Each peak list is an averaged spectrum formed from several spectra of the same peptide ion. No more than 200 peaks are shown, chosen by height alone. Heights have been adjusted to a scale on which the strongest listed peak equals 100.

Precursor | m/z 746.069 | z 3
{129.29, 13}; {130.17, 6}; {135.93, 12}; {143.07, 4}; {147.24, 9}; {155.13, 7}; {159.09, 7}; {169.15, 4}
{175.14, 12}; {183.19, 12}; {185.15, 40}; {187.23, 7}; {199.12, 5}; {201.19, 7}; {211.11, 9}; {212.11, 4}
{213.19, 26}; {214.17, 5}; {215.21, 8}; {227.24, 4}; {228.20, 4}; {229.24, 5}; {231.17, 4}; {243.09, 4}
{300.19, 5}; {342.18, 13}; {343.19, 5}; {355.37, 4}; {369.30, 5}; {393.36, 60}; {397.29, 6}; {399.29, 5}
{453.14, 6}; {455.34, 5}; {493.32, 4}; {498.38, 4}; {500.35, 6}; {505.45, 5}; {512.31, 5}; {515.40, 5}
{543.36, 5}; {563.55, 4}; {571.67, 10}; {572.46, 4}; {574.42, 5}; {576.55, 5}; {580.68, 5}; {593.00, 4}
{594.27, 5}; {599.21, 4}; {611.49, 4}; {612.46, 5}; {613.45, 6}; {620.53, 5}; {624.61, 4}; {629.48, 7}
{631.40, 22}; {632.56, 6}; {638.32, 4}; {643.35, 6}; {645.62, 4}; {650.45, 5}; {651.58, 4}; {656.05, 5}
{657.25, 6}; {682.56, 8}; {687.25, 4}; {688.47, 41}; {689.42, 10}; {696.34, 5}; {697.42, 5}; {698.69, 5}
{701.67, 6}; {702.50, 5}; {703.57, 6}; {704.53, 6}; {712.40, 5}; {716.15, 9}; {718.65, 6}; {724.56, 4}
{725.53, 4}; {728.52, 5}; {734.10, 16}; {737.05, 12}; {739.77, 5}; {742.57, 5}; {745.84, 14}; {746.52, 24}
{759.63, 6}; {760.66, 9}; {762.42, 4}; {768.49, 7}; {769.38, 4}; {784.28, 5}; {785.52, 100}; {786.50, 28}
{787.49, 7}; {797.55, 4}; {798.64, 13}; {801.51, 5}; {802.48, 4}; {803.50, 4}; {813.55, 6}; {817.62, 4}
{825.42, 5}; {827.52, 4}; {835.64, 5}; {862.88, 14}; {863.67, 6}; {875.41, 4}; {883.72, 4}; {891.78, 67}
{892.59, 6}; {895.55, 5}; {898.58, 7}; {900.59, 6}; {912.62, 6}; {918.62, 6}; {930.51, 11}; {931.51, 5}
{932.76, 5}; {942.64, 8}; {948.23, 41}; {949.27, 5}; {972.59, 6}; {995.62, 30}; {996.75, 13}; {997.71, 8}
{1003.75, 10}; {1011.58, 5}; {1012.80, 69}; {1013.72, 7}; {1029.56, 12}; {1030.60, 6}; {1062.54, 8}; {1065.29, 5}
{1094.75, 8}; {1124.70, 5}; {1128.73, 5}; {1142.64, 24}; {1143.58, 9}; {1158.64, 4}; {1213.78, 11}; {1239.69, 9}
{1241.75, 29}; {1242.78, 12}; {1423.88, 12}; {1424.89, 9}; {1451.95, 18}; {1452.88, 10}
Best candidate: LVELGEETRDVPLPGGGGATLR 99%
Matched intensity: 53% | Order taken from the database: L1-V2, T8-D10, G17-L21
Annotation: 175.14 is y1, 574.42 is y6, 631.40 is y7, 688.47 is y8, 785.52 is y9, 393.36 is y9++, 898.58 is y10, 995.62 is y11, 498.38 is y11++, 1094.75 is y12, 734.10 is y15++, 798.64 is y16++, 862.88 is y17++, 891.78 is y18++, 948.23 is y19++, 1012.80 is y20++, 213.19 is b2, 342.18 is b3, 455.34 is b4, 512.31 is b5, 1142.64 is b10, 1241.75 is b11, 1451.95 is b13, 803.50 is b15++, 500.35 is y5-NH3, 768.49 is y9-NH3, 1003.75 is y20-H2O++, 185.15 is a2, 632.56 is y7 iso1, 689.42 is y8 iso1, 769.38 is y9-NH3 iso1, 786.50 is y9 iso1, 996.75 is y11 iso1, 1143.58 is b10 iso1, 1242.78 is b11 iso1, 1452.88 is b13 iso1

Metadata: Organism of origin: Zea mays. Fragmentation used: HCD. Fragments were measured at unit resolution, so match them within 0.5 m/z.